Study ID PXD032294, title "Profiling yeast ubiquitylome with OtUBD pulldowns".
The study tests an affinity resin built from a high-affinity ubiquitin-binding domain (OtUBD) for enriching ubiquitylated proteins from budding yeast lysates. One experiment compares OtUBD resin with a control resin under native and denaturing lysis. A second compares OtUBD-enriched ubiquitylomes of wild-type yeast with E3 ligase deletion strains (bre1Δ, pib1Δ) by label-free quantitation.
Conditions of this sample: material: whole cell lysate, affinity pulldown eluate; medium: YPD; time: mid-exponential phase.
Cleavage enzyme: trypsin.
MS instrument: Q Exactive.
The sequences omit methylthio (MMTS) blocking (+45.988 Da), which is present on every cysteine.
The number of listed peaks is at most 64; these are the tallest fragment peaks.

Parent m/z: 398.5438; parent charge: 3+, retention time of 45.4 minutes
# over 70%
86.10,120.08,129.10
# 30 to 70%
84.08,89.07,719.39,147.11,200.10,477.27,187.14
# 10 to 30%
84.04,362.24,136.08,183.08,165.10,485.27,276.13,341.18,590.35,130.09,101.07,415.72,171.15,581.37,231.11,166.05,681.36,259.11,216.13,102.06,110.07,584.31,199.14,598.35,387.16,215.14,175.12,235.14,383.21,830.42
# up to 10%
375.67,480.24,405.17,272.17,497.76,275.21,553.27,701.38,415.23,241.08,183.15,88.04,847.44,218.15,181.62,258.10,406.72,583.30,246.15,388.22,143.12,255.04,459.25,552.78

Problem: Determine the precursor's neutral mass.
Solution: Take the m/z, subtract 1.00728, multiply what remains by 3, and you get 1192.610 Da.

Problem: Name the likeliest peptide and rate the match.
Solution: AQFQELDSKK (prob. 0.99)

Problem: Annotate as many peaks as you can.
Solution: L/I immonium (86.10); F immonium (120.08); y1-H2O (129.10); K-NH3 immonium (84.08); y6 (719.39); y1 (147.11); b2 (200.10); y4 (477.27); E-H2O immonium (84.04); y3 (362.24); b2-NH3 (183.08); int(QF) (276.13); y5 (590.35); y1-NH3 (130.09); Q immonium (101.07); y7-NH3++ (415.72); int(SK) (216.13); E immonium (102.06); int(FQE-H2O) (387.16); y7-NH3 (830.42); int(FQE) (405.17); y8++ (497.76); y2 (275.21); y9-NH3++ (553.27); y6-H2O (701.38); y7-H2O++ (415.23); D immonium (88.04); y7 (847.44); y3++ (181.62); y4-H2O (459.25); y9-H2O++ (552.78)

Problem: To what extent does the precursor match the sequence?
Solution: By calculation the m/z is 398.5435, which means an error of +0.6 ppm.

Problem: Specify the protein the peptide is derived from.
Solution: 26S proteasome regulatory subunit RPN9 (RPN9, Q04062), residues 104 to 113.

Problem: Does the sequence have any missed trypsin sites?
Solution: After K9; 1 in total.

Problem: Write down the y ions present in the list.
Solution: y1, y2, y3, y4, y5, y6, y7 and y8.